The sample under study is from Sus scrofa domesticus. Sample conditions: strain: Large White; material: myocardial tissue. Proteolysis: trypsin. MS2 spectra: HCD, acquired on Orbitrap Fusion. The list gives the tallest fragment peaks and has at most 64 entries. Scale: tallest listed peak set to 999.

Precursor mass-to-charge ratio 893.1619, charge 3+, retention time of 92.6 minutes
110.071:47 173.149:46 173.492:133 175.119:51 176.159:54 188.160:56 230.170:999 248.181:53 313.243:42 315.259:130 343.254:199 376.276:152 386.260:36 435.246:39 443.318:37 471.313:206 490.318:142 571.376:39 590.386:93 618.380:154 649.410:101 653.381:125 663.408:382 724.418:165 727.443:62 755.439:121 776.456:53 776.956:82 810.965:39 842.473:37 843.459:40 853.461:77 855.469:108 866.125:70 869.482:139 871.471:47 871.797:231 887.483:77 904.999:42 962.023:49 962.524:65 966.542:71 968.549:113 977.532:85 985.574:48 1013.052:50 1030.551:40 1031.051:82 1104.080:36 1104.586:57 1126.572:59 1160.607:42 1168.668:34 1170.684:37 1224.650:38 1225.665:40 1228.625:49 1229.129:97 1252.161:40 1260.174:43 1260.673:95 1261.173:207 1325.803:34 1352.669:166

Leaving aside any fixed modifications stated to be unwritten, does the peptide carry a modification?
Reportable modification: yes; a TMT 6/10/11-plex tag on the N-terminus, a TMT 6/10/11-plex tag on K7, carbamidomethylation on C10 and a TMT 6/10/11-plex tag on K16.

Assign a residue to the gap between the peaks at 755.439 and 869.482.
Between the peaks lies a gap of 114.043, matching asparagine (N), for which the residue mass is 114.043.

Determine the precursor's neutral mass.
In daltons, 2676.464, from (m/z − 1.00728) × 3.

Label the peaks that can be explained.
376.276  y1 +K[TMT6plex]
490.318  y2 +N
653.381  y3 +Y
724.418  y4 +A
853.461  y5 +E
966.542  y6 +L
1126.572  y7 +C[Carbamidomethyl]
1352.669  y9 +PE
855.469  y10^2 +K[TMT6plex]
904.999  y11^2 +V
962.023  y12^2 +N
1030.551  y13^2 +H
1104.080  y14^2 +F
343.254  b1 +[TMT6plex]-L
471.313  b2 +Q
618.380  b3 +F
755.439  b4 +H
869.482  b5 +N
435.246  b5^2
968.549  b6 +V
1325.803  b7 +K[TMT6plex]
663.408  b7^2
776.456  b9^2 +PE
977.532  b12^2 +C[Carbamidomethyl]LE
1013.052  b13^2 +A
315.259  a1
443.318  a2
590.386  a3
727.443  a4
887.483  parent-NH3^3
571.376  int(NVK[TMT6plex])
110.071  H immonium
230.170  whole tag
776.956  b9^2 13C
962.524  y12^2 13C
1031.051  y13^2 13C
1104.586  y14^2 13C

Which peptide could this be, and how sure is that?
[TMT6plex]-LQFHNVK[TMT6plex]PEC[Carbamidomethyl]LEAYNK[TMT6plex]
Estimated confidence: 99%

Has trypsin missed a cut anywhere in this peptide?
None present.

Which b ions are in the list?
b1, b2, b3, b4, b5, b6, b7, b9, b12 and b13.

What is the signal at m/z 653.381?
m/z 653.381 is due to y3, that is, the last 3 residues (YNK), charge 1+.

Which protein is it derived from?
Nipsnap homolog 2 (NIPSNAP2, A0A8D0UQL2), residues 76 to 91; it is shared, with other genes numbering 6.